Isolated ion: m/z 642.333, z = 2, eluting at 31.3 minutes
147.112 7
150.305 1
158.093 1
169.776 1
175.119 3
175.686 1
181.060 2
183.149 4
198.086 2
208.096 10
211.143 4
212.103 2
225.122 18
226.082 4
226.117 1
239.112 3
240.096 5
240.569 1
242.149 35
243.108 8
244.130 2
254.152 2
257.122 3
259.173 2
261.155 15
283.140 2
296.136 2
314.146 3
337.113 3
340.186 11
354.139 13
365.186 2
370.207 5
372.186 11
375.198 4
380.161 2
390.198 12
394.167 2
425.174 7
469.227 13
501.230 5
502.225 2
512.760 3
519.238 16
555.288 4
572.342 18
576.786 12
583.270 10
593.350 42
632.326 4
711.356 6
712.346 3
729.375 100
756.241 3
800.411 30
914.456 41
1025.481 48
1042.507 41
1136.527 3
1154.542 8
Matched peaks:
m/z 147.11: y1 +K
m/z 261.16: y2 +N
m/z 390.20: y3 +E
m/z 519.24: y4 +E
m/z 632.33: y5 +L
m/z 729.38: y6 +P
m/z 800.41: y7 +A
m/z 914.46: y8 +N
m/z 1042.51: y9 +Q
m/z 242.15: b2 +LQ
m/z 370.21: b3 +Q
m/z 555.29: b5 +NA
m/z 244.13: y2-17
m/z 372.19: y3-18
m/z 501.23: y4-18
m/z 712.35: y6-17
m/z 1025.48: y9-17
m/z 576.79: y10-18^2
m/z 225.12: b2-17
m/z 183.15: int. PL-28
m/z 211.14: int. PL
m/z 243.11: int. QN
m/z 257.12: int. QQ
m/z 283.14: int. NAP
m/z 314.15: int. QNA
m/z 340.19: int. PLE
m/z 469.23: int. PLEE
m/z 583.27: int. PLEEN
Peptide: LQQNAPLEENK (0.99)
Molecular formula: C54H90N16O20
Calculated monoisotopic mass: 1282.6517 Da
Intensity explained: 74%
Bonds covered: 9 of 10
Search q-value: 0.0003
Residues the ladder does not order: L1-Q2

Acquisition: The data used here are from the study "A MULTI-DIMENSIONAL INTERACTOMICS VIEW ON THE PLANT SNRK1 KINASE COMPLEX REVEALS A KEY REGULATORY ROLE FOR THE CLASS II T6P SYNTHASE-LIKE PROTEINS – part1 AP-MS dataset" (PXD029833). The sample was obtained from Arabidopsis thaliana. The sample was digested using trypsin.